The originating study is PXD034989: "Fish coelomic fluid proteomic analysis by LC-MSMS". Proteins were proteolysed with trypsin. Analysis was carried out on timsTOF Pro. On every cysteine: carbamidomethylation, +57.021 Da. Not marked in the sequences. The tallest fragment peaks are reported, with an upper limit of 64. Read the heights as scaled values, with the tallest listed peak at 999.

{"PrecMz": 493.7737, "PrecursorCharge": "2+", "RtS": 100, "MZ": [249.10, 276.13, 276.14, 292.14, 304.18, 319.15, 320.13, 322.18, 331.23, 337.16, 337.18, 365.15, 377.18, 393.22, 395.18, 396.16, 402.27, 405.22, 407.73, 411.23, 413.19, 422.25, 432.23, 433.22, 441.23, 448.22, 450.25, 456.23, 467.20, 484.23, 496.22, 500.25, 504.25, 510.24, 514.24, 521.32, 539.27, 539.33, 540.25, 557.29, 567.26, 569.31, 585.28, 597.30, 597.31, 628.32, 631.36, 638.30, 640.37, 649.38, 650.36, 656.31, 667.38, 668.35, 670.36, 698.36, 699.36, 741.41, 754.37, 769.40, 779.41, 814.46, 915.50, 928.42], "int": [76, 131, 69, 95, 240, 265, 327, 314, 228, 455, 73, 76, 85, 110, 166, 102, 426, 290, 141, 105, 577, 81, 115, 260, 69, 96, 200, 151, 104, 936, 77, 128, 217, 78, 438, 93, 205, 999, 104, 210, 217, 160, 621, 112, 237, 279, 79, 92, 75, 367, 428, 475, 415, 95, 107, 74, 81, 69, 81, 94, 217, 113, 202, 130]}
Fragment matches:
322.18 HAI internal
331.23 y3
337.16 QHA internal
377.18 TFQ internal
393.22 HAIA internal
402.27 y4
407.73 y7(2+)
413.19 FQH internal
448.22 b4
450.25 QHAI internal
484.23 FQHA internal
514.24 TFQH internal
539.33 y5
567.26 b5-H2O
585.28 b5
628.32 a6
638.30 b6-H2O
650.36 y6-NH3
656.31 b6
667.38 y6
769.40 b7
814.46 y7
915.50 y8
Interpretation: ATFQHAIAK
P(correct): 0.99
Modifications: none; Precursor mass error: -1.7 ppm; Backbone bonds with an ion: 7 of 8; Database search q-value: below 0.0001; Protein match: Albumin 2 (alb2, Q03156)